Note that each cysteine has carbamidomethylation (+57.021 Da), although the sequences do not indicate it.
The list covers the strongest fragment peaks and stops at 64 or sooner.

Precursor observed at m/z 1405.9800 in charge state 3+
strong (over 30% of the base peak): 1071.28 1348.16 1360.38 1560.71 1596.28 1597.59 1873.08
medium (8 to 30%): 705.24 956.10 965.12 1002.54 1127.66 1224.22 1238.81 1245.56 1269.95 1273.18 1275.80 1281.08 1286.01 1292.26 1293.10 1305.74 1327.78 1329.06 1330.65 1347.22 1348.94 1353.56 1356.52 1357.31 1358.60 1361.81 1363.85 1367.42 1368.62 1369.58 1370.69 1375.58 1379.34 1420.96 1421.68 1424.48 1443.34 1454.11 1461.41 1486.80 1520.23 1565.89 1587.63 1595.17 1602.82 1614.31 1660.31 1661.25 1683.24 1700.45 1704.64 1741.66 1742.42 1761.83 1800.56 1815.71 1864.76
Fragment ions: 1002.54 [y8], 965.12 [y16(2+)], 1071.28 [y18(2+) +PD], 1127.66 [y19(2+) +I], 1292.26 [y22(2+) +PMT], 1560.71 [y26(2+)], 1660.31 [y28(2+) +EA], 1741.66 [y29(2+) +Y], 1815.71 [y30(2+) +F], 1873.08 [y31(2+) +D], 1700.45 [b29(2+)]
Best hit: LN(+0.98)EIDFYEAFMEEPMTIPDKPNSEEEIVSFVEEHR with an M+1 precursor
Confidence: 60%
Alternatives: LNEIDFYEAFMEEPMTIPDKPN(+0.98)SEEEIVSFVEEHR with an M+1 precursor (25%)

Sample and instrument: The sample was digested using trypsin. The experiment used CID for fragmentation. Low-resolution MS/MS; allow 0.5 m/z on fragment masses.